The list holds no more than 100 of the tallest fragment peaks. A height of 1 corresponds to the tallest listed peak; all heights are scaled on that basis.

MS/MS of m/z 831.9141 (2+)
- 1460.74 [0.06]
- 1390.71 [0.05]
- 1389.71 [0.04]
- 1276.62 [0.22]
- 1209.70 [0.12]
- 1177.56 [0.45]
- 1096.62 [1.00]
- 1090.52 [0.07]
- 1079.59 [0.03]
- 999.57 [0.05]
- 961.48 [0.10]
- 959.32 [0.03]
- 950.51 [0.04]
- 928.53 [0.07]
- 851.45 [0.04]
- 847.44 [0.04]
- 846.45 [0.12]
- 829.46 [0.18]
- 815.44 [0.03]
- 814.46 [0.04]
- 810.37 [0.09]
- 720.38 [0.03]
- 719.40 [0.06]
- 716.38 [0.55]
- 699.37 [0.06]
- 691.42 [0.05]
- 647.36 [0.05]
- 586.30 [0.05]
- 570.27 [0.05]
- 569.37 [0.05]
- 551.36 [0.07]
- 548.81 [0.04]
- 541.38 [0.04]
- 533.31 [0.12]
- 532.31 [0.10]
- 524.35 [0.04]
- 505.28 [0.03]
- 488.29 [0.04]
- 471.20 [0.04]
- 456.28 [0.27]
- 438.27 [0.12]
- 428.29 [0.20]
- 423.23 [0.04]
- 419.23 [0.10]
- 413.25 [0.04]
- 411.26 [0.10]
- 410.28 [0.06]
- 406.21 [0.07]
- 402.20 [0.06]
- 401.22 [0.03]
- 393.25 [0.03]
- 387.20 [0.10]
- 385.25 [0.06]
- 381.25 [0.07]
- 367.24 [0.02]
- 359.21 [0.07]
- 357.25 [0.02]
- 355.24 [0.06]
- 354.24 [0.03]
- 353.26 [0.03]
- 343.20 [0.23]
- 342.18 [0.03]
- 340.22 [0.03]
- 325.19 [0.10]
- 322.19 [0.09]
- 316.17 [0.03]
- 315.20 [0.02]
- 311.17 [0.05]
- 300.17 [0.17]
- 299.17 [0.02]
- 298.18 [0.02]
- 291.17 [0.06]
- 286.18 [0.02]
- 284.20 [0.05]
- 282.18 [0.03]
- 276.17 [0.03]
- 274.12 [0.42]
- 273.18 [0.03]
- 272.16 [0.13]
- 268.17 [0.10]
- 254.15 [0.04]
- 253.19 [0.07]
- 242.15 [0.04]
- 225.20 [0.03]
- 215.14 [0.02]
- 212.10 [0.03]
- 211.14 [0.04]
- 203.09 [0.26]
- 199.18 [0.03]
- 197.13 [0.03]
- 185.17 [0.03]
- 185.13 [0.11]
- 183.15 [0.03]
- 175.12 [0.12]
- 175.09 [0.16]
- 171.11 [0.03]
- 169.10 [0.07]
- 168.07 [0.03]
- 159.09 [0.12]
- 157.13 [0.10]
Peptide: AMALVSEDFLYFTR
Probability: 0.99
Modified residues: none
Molecular formula: C77H115N17O22S
Precursor error: +0.8 ppm
Intensity explained: 28%
Backbone bonds with an ion: 11 of 13
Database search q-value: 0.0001
Protein match: Uncharacterized protein (A0A8R2LVC1)
Residues: 210-223
Neutral mass: 1661.814 Da
Order taken from the database: A1-M2, F9-L10
Labelled peaks: 175.09 = a2, 175.12 = y1, 203.09 = b2, 274.12 = b3, 276.17 = y2, 284.20 = internal-ALV, 316.17 = internal-MAL, 359.21 = a4, 387.20 = b4, 406.21 = y3-NH3, 423.23 = y3, 586.30 = y4, 846.45 = y6, 961.48 = y7, 1090.52 = y8, 1177.56 = y9, 1276.62 = y10, 1389.71 = y11, 1390.71 = y11+i, 1460.74 = y12

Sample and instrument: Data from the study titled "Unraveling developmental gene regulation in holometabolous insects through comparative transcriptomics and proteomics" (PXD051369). Source species: Bombyx mori. Sample conditions: material: whole animal; time: egg, freshly laid (white); stage: egg. Proteolysis: trypsin. Measured on Orbitrap Exploris 480 (HCD).